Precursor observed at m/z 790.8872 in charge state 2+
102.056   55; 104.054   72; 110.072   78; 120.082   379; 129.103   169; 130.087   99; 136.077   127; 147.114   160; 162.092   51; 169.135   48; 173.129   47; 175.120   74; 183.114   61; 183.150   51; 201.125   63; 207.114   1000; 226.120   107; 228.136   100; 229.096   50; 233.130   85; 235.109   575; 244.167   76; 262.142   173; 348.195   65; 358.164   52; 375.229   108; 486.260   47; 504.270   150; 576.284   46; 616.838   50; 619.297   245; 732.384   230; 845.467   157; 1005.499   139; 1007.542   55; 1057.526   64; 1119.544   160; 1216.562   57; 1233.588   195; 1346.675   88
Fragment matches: 207.11: a2 | 235.11: b2 | 120.08: immonium F | 619.30: y5 | 732.38: y6 | 1233.59: y10 | 262.14: y2 | 129.10: y1-H2O | 147.11: y1 | 1119.54: y9 | 845.47: y7 | 504.27: y4 | 1005.50: y8 | 375.23: y3 | 228.14: LN internal | 130.09: y1-NH3 | 1346.68: y11 | 348.20: b3 | 1216.56: y10-NH3 | 102.06: immonium E | 358.16: LDE internal | 229.10: NN internal | 486.26: y4-H2O | 576.28: b5
ID: SFLNNC(+57.02)LLDELDK (99%)
Precursor error: +2.9 ppm; Intensity explained: 80%; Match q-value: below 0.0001; Order not shown by the fragments: S1-F2

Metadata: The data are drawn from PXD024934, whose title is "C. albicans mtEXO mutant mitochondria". Sample species: Candida albicans. Sample conditions: material: isolated mitochondria; extract: FASP trypsin digest. enzyme=trypsin. Peptides were fragmented with HCD and the spectra were recorded on LTQ Orbitrap Elite.